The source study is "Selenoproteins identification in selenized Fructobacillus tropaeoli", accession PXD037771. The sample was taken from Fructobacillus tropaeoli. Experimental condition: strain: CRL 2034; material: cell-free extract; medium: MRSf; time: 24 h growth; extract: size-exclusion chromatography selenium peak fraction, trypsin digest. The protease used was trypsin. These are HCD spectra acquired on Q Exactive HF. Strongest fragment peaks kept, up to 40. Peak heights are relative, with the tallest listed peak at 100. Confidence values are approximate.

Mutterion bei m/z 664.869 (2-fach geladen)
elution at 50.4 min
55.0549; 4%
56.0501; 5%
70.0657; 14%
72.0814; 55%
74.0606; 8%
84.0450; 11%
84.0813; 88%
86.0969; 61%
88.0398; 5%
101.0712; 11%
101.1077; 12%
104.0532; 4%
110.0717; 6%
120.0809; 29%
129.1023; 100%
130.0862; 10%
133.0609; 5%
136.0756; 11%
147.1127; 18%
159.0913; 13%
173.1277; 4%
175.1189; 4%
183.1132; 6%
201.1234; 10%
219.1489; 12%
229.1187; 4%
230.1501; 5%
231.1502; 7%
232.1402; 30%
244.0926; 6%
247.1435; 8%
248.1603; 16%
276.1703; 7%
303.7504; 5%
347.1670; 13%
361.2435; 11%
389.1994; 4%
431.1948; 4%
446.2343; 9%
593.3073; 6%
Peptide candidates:
1. KFMAEVYVLTK | fairly high
Cleavages seen: 4 of 10
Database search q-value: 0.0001
Protein match: Elongation factor Tu (tuf, A0A3F3H228)
Location: 305-315
Order not fixed by the main ion series: K1-F2, M3-V8
Annotation:
72.0814,immonium V
74.0606,immonium T
84.0450,immonium E-H2O
84.0813,immonium K-NH3
86.0969,immonium L/I
101.1077,a1+
104.0532,immonium M
120.0809,immonium F
129.1023,y1-H2O+
130.0862,y1-NH3+
136.0756,immonium Y
147.1127,y1+
230.1501,y2-H2O+
248.1603,y2+
276.1703,b2+
361.2435,y3+
389.1994,b3-H2O+
431.1948,internal MAEV